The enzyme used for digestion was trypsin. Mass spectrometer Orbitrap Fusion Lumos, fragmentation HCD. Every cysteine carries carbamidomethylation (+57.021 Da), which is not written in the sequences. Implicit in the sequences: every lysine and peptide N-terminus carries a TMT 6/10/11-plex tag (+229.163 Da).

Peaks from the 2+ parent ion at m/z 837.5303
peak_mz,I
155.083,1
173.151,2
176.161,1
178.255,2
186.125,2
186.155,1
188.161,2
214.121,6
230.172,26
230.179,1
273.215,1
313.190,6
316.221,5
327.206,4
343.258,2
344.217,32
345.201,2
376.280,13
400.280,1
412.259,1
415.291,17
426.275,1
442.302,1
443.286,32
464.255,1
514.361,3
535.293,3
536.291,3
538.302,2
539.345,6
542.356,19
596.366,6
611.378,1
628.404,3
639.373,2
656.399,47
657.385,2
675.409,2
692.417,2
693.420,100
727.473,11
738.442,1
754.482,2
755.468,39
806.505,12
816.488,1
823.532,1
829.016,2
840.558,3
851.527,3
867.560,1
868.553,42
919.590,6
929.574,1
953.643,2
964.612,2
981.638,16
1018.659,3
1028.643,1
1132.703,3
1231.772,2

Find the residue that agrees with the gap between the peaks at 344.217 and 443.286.
A difference of 99.069 is observed; it matches valine (V), residue mass 99.068.

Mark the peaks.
[(376.280, "y1 +K"), (539.345, "y2 +Y"), (596.366, "y3 +G"), (693.420, "y4 +P"), (806.505, "y5 +I"), (919.590, "y6 +L"), (1018.659, "y7 +V"), (1132.703, "y8 +N"), (1231.772, "y9 +V"), (344.217, "b1 +N"), (443.286, "b2 +V"), (542.356, "b3 +V"), (656.399, "b4 +N"), (755.468, "b5 +V"), (868.553, "b6 +L"), (981.638, "b7 +I"), (675.409, "y4-H2O"), (639.373, "b4-NH3"), (738.442, "b5-NH3"), (851.527, "b6-NH3"), (964.612, "b7-NH3"), (316.221, "a1"), (415.291, "a2"), (514.361, "a3"), (628.404, "a4"), (727.473, "a5"), (840.558, "a6"), (953.643, "a7"), (829.016, "p-NH3++"), (155.083, "int PG"), (186.125, "int VN-CO"), (214.121, "int VN"), (313.190, "int VVN"), (327.206, "int NVL"), (412.259, "int VVNV"), (426.275, "int VNVL"), (230.172, "whole tag")]

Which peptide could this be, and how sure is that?
NVVNVLIPGYK, probability 99%

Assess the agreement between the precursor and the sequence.
Error in ppm: +10.7 (calculated m/z 837.5214).